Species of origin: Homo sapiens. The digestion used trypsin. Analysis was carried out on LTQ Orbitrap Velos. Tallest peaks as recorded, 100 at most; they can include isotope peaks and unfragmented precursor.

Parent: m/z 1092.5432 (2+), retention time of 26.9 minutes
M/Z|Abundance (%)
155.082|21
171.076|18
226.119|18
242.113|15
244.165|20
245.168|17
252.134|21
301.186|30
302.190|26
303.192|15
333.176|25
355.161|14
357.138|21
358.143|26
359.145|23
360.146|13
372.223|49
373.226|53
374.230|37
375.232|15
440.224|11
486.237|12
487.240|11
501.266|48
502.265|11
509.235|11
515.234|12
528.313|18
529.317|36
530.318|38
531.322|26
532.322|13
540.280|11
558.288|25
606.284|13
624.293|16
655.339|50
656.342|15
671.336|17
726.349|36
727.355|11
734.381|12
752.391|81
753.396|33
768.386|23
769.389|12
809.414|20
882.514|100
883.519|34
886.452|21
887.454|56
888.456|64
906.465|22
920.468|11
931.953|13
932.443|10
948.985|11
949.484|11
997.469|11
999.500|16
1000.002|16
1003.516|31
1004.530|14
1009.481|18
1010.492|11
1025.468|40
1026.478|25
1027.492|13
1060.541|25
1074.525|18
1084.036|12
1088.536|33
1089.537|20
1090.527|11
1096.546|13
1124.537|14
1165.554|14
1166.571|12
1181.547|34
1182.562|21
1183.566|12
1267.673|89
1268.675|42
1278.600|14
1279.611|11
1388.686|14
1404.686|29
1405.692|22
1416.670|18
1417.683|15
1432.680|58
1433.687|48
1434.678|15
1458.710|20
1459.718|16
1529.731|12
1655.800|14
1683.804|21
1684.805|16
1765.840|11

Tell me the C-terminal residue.
Lysine, i.e. K.

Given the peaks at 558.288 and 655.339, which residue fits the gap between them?
Gap: 97.051 | Match: proline (P) | Residue mass: 97.053

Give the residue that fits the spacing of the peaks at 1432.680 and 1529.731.
The spacing of 97.051 matches proline (P), whose residue mass is 97.053.

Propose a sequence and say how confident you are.
GETGPAGRP[+15.9949]GEVGPPGPPGPAGEK
Confidence: 85%

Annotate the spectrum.
y3 (333.176), y5 (501.266), y6 (558.288), y7 (655.339), y8 (752.391), y9 (809.414), y10 (906.465), y11 (1003.516), y12 (1060.541), y16 (1458.710), y20^2 (920.468), y21^2 (948.985), y22^2 (999.500), b8 (726.349), b11 (1025.468), b12 (1124.537), b13 (1181.547), b14 (1278.600), b16 (1432.680), b17 (1529.731), b19 (1683.804), y6-H2O (540.280), y8-H2O (734.381), y10-H2O (888.456), a11 (997.469), a16 (1404.686), a19 (1655.800), int(GPA) (226.119), int(GPP) (252.134), int(PAGE) (355.161), int(PGPAGE) (509.235), y5 13C (502.265), y7 13C (656.342), b8 13C (727.355), y8 13C (753.396), y21^2 13C (949.484), y22^2 13C (1000.002), b11 13C (1026.478), b14 13C (1279.611), a16 13C (1405.692), b16 13C (1433.687), b16 13C2 (1434.678), y16 13C (1459.718), b19 13C (1684.805)

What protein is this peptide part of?
Collagen alpha-1(I) chain (COL1A1, P02452), residues 911 to 934.

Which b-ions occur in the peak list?
b8, b11, b12, b13, b14, b16, b17 and b19.

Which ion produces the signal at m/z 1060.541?
m/z 1060.541 corresponds to y12, i.e. the last 12 residues (GPPGPPGPAGEK), charge 1+.